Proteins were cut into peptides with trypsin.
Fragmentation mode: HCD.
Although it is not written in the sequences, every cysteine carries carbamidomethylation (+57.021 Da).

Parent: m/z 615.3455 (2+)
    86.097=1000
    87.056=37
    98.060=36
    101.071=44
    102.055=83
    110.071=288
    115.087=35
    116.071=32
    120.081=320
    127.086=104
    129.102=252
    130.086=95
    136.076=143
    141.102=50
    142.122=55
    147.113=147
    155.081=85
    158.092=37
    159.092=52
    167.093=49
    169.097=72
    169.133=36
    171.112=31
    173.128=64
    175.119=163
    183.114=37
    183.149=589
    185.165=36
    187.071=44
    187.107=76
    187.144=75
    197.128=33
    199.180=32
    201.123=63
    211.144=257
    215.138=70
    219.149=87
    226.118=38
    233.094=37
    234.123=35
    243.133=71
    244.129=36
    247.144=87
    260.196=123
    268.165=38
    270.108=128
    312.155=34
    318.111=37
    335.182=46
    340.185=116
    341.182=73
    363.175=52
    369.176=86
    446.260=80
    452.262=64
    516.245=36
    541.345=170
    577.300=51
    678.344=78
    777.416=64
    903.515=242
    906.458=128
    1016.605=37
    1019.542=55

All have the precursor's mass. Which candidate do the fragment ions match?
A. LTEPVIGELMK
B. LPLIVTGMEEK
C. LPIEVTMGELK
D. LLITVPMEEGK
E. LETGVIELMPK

Selected: C, LPIEVTMGELK. b and y ion matches: 3 for A, 4 for B, 9 for C, 1 for D and 2 for E.

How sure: 0.99
Peak labels: 86.10 [imm L/I]; 102.06 [imm E]; 129.10 [y(1)-H2O]; 130.09 [y(1)-NH3]; 147.11 [y(1)]; 183.15 [a(2)]; 211.14 [b(2)]; 260.20 [y(2)]; 318.11 [internal MGE]; 340.19 [internal PIE]; 446.26 [y(4)]; 577.30 [y(5)]; 678.34 [y(6)]; 777.42 [y(7)]; 906.46 [y(8)]; 1019.54 [y(9)]